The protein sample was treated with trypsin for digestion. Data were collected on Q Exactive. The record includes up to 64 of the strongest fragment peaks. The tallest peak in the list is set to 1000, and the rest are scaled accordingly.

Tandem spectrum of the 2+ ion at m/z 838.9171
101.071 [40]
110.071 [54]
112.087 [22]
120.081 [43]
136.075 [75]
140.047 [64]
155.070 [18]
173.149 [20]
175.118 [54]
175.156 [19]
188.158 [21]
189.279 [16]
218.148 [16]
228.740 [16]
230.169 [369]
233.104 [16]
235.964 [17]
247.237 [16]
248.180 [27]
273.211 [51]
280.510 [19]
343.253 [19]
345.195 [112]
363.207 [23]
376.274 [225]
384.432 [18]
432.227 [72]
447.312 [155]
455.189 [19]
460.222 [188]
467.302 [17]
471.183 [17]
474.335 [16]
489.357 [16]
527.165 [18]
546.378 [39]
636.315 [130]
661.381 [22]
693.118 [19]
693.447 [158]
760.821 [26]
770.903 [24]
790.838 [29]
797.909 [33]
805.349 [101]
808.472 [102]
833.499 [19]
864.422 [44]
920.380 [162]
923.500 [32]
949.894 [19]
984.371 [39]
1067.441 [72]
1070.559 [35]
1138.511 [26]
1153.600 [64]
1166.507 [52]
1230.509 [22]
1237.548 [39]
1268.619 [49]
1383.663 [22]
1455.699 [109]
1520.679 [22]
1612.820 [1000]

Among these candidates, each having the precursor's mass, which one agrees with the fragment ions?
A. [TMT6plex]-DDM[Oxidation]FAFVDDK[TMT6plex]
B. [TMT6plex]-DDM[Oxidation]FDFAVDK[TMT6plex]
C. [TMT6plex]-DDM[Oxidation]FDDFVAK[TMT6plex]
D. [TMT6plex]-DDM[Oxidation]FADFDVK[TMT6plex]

It's C: [TMT6plex]-DDM[Oxidation]FDDFVAK[TMT6plex].

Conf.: 99%
Ions assigned: 376.274: y1, 447.312: y2, 546.378: y3, 693.447: y4, 808.472: y5, 923.500: y6, 1070.559: y7, 345.195: b1, 460.222: b2, 984.371: b6, 1230.509: b8, 1153.600: y8-CH4SO, 805.349: b5-CH4SO, 920.380: b6-CH4SO, 1067.441: b7-CH4SO, 1166.507: b8-CH4SO, 1237.548: b9-CH4SO, 432.227: a2, 120.081: immonium F, 230.169: whole tag